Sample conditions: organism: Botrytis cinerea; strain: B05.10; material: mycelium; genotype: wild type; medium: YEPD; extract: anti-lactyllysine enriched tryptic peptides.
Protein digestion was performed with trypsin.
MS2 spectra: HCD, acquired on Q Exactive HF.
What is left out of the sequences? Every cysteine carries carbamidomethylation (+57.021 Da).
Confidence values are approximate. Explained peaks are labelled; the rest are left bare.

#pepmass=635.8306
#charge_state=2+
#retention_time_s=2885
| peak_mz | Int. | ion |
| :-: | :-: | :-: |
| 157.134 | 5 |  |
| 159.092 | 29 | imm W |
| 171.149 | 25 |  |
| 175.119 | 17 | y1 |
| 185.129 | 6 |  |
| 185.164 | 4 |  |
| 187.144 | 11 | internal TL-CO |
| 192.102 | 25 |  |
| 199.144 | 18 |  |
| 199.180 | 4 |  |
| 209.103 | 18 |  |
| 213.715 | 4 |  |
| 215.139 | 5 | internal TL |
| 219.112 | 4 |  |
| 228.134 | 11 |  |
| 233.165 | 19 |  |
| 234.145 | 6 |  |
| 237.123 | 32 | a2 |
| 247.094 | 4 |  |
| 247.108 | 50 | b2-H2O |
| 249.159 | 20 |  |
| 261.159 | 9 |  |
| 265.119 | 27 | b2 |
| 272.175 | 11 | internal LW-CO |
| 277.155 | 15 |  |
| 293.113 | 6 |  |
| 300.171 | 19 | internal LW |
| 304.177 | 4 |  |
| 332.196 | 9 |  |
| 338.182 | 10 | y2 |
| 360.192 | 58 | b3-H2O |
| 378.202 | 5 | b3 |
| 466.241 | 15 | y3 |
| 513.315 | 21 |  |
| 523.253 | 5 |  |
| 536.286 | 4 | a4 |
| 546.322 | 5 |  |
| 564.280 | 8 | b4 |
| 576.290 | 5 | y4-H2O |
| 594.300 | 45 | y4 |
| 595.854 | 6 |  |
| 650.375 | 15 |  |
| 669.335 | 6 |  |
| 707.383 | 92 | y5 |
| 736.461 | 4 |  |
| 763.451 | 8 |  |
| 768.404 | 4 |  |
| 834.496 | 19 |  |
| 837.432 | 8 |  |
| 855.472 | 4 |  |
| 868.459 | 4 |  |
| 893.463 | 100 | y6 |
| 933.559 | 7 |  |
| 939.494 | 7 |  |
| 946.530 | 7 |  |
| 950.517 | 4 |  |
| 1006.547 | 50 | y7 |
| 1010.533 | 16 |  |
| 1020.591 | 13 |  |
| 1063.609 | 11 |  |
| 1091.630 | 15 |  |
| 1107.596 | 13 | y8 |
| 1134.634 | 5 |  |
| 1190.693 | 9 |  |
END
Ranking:
- YTLWLQQYR: 99%
Elemental formula: C61H87N15O15; Precursor error: -3.1 ppm; Share of listed intensity explained: 59%; Bond coverage: 8 of 8; Measured neutral mass: 1269.647 Da; Stretches of unproven order: none
Probable co-eluting peptide: VVLNYEVASVAIHPLQR/3 at m/z 636.70, with b2 199.144, y4 513.315, y5 650.375, y7 834.496, y8 933.559, y9 1020.591, y10 1091.630, y11 1190.693